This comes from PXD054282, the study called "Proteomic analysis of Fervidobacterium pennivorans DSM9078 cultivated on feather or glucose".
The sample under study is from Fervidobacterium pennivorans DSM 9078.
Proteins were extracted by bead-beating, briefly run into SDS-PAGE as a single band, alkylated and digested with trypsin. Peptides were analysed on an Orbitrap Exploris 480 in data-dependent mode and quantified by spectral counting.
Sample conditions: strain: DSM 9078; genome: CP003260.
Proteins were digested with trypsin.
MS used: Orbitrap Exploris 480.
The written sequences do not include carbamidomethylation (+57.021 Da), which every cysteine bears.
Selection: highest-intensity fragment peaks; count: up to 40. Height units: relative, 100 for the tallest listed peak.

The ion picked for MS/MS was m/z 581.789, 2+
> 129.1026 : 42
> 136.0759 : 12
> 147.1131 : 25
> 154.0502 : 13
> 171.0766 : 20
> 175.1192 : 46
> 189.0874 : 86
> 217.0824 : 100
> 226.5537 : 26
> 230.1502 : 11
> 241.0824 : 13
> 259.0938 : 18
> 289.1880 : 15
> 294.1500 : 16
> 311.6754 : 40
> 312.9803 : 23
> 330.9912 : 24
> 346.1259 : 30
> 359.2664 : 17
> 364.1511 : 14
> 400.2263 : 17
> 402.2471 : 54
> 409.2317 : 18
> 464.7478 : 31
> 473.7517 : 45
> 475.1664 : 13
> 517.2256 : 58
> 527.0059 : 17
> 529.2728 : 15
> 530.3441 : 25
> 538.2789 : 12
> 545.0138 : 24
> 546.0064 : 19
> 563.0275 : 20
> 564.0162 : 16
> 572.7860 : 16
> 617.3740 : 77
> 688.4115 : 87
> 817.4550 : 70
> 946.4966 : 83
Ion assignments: y1 175.1192, y4 402.2471, y5 530.3441, y6 617.3740, y7 688.4115, y8 817.4550, y8^2 409.2317, y9 946.4966, y9^2 473.7517, y10^2 538.2789, b2 217.0824, b3 346.1259, b4 475.1664, y8-H2O^2 400.2263, y9-H2O^2 464.7478, y10-H2O^2 529.2728, a2 189.0874, p-H2O^2 572.7860, internal EE-H2O 241.0824, internal EE 259.0938
Potential peptides:
1. SEEEASKGAVR (prob. 99%)
Molecular formula: C46H79N15O20; Calculated mass: 1161.5626 Da; Matched intensity: 65%; Bond coverage: 8 of 10; Organism: Fervidobacterium pennivorans; Precursor neutral mass: 1161.563 Da